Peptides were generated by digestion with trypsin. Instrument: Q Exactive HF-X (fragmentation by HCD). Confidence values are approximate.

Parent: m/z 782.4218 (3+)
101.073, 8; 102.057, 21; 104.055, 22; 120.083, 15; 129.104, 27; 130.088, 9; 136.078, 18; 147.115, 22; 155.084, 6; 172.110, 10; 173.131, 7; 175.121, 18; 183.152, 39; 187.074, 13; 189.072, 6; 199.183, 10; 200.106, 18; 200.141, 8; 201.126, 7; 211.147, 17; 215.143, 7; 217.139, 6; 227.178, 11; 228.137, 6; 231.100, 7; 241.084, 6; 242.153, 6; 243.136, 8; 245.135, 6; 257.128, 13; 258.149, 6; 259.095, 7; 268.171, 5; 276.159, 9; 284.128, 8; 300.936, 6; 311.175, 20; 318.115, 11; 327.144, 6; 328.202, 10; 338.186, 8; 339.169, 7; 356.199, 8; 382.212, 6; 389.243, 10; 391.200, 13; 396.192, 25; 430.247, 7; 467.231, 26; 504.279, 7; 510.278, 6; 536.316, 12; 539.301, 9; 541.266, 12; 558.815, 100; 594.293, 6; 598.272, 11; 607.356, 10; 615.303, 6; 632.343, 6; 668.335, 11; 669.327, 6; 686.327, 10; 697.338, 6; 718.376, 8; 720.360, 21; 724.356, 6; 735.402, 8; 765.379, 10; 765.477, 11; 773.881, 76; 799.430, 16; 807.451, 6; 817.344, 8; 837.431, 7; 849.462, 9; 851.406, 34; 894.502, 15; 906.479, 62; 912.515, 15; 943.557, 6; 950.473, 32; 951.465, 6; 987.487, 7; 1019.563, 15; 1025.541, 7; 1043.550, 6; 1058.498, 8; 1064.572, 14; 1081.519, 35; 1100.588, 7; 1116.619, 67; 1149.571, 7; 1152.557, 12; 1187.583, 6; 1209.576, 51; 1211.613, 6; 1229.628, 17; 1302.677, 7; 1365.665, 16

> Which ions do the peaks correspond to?
Imm-Q: 101.073
a1: 102.057
Imm-M: 104.055
Imm-F: 120.083
y1-H2O: 129.104
y1-NH3: 130.088
y1: 147.115
a2: 231.100
b2-H2O: 241.084
y2-H2O: 258.149
b2: 259.095
int(PIG): 268.171
y2: 276.159
int(GEP): 284.128
int(MGE): 318.115
int(PIGN): 382.212
y3: 389.243
y9++: 510.278
y4: 536.316
y10++: 558.815
y5: 607.356
b11++: 615.303
b6-H2O: 668.335
b6-NH3: 669.327
y6-NH3: 718.376
y6: 735.402
b7: 799.430
y7: 849.462
b8-H2O: 894.502
y8: 906.479
b8: 912.515
y9: 1019.563
b9-H2O: 1025.541
b9: 1043.550
b10: 1100.588
y10: 1116.619
b11-H2O: 1211.613
b11: 1229.628
y12: 1302.677

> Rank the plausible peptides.
EEADKLIIMGEPIGNQAFLEK
ID confidence: probable
Probably co-isolated: QAGVGAMVMSEISER/2 at m/z 782.89, with y1 175.121, b2 200.106, b3 257.128, b4 356.199, y3 391.200, y6 720.360, y7 851.406, y8 950.473, y9 1081.519, y10 1152.557, y11 1209.576, y13 1365.665